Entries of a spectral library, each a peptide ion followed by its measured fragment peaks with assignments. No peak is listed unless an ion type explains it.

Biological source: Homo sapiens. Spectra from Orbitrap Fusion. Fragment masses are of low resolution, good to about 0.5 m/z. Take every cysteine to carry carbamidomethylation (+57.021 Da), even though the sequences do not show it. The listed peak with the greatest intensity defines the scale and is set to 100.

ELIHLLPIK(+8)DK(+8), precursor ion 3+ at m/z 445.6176
1) (137.14 100) <y1-H2O>
2) (155.11 24) <y1>
3) (215.15 38) <a2>
4) (270.14 46) <y2>
5) (308.63 19) <y5^2+>
6) (406.30 40) <y3>
7) (475.27 93) <b4-H2O>
8) (476.29 34) <b4-H2O M+1>
9) (490.46 16) <y8^2+>
10) (493.23 15) <b4>
11) (519.41 19) <y4>
12) (616.41 63) <y5>
13) (617.36 16) <y5 M+1>
14) (701.41 16) <b6-H2O>
Match confidence: very high

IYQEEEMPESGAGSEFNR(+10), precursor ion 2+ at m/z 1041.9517
1) (249.19 8) <a2>
2) (277.13 4) <b2>
3) (387.17 5) <b3-H2O>
4) (388.21 6) <b3-NH3>
5) (405.22 7) <b3>
6) (446.23 4) <y3>
7) (516.23 4) <b4-H2O>
8) (534.30 4) <b4>
9) (663.36 4) <b5>
10) (719.42 7) <y6>
11) (792.36 6) <b6>
12) (847.40 7) <y8>
13) (934.45 13) <y9>
14) (935.46 3) <y9 M+1>
15) (1063.49 4) <y10>
16) (1142.50 8) <y11-H2O>
17) (1160.55 100) <y11>
18) (1161.51 43) <y11 M+1>
19) (1208.56 3) <a10>
20) (1291.55 22) <y12>
21) (1292.56 10) <y12 M+1>
22) (1420.58 15) <y13>
23) (1421.61 7) <b13>
24) (1549.64 9) <y14>
25) (1550.64 6) <y14 M+1>
26) (1678.65 8) <y15>
27) (1679.70 6) <y15 M+1>
Match confidence: very high

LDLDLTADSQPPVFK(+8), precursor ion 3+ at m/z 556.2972
1) (155.06 7) <y1>
2) (201.10 16) <a2 or y3^2+>
3) (229.08 25) <b2>
4) (298.26 10) <y5^2+>
5) (302.18 17) <y2>
6) (342.18 8) <b3>
7) (383.15 5) <y3-H2O>
8) (457.20 20) <b4>
9) (458.20 6) <b4 M+1>
10) (498.30 26) <y4>
11) (499.26 8) <y4 M+1>
12) (540.26 7) <y10-H2O^2+>
13) (577.35 7) <y5-H2O>
14) (595.37 100) <y5>
15) (596.34 29) <y5 M+1>
16) (653.35 6) <b6-H2O>
17) (671.38 5) <b6>
18) (706.35 7) <y6-NH3>
19) (925.49 6) <y8>
Match confidence: very high

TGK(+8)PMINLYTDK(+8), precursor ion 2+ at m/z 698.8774
1) (136.11 12) <immonium Y>
2) (137.10 100) <y1-H2O>
3) (155.10 8) <y1>
4) (159.05 6) <b2>
5) (270.13 6) <y2>
6) (295.20 6) <b3>
7) (371.21 8) <y3>
8) (375.22 7) <b4-NH3>
9) (432.14 14) <b8^2+>
10) (534.24 10) <y4>
11) (552.09 9) <y9^2+>
12) (647.34 5) <y5>
13) (761.37 10) <y6>
14) (874.45 9) <y7>
15) (875.41 6) <y7 M+1>
16) (1005.42 8) <y8>
17) (1102.53 48) <y9>
18) (1103.50 33) <y9 M+1>
Match confidence: very high